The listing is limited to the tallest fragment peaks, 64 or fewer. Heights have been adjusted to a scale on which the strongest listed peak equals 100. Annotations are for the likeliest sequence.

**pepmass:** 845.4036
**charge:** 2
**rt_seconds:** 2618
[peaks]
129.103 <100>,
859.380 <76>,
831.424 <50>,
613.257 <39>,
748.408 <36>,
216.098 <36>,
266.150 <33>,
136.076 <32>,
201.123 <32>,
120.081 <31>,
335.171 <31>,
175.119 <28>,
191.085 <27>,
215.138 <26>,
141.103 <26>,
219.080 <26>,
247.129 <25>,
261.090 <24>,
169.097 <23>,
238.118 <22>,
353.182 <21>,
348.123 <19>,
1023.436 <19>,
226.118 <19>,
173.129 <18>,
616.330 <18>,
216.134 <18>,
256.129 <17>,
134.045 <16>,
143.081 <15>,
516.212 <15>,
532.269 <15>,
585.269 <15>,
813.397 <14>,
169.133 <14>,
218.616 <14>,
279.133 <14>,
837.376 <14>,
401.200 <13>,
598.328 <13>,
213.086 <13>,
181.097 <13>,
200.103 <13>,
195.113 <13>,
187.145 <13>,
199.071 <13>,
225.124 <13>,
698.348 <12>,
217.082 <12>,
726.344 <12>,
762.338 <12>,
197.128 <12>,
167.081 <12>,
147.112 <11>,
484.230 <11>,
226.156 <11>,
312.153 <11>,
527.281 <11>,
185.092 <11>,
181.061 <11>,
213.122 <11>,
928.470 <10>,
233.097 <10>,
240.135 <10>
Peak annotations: y1 at 134.05, y2 at 247.13, y7 at 762.34, y8 at 859.38, b2 at 216.10, b5 at 532.27, b8 at 831.42, b9 at 928.47, b2-NH3 at 199.07, b8-H2O at 813.40, int PAS-H2O at 238.12, int PAS at 256.13, int APP at 266.15, int SME at 348.12, int PPAS at 353.18, int TVEA at 401.20, int PASME at 516.21
Peptide candidates:
1. SQSKTVEAPPASMELD [very likely]
Modifications: none; Molecular formula: C70H116N18O28S; Calculated mass: 1688.7927 Da; Error: -0.0 ppm; Bond coverage: 6 of 15; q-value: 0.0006; Measured neutral mass: 1688.793 Da; Order not fixed by the main ion series: S1-Q2, S3-T5, V6-A8, P10-E14

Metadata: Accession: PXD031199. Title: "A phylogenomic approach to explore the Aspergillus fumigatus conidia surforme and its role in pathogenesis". Conditions of this sample: material: conidial surface peptides (trypsin shaving); medium: potato dextrose agar. Digested with trypsin. Instrument of acquisition: Q Exactive HF.